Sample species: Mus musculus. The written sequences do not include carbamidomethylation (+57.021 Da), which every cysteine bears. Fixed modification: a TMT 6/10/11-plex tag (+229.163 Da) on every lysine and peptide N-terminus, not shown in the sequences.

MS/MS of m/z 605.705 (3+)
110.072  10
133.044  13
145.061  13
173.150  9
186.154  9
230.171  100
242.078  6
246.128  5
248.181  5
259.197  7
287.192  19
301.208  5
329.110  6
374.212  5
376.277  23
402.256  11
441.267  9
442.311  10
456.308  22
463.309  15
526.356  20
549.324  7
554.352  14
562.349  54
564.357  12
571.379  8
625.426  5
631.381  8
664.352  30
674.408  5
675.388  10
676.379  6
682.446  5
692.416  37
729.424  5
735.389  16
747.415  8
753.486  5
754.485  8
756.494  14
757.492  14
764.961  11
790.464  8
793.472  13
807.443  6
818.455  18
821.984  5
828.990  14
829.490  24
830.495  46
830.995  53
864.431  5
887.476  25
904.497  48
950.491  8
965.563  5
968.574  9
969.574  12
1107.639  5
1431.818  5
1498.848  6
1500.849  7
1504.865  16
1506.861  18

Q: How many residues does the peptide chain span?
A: A total of 11 residues.

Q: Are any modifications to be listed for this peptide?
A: Yes: deamidation on N7.

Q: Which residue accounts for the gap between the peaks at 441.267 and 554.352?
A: Observed 113.085, residue mass 113.084, matched to leucine or isoleucine (L/I).

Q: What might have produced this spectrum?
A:
* GPGIKPN[Deamidated]QTSK (confidence 0.99)

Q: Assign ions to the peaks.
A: 230.171 (cleaved tag); 562.349 (b7++); 904.497 (y6); 692.416 (y4); 887.476 (y6-NH3); 376.277 (y1); 456.308 (b5++); 526.356 (a4); 287.192 (b1); 463.309 (y2); 554.352 (b4); 564.357 (y3); 764.961 (y10++); 675.388 (y4-NH3); 441.267 (b3); 631.381 (y7++); 259.197 (a1); 807.443 (y5); 625.426 (int. PGIK); 674.408 (y4-H2O)

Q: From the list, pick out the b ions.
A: b1, b3, b4, b5 and b7.

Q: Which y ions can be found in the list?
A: y1, y2, y3, y4, y5, y6, y7 and y10.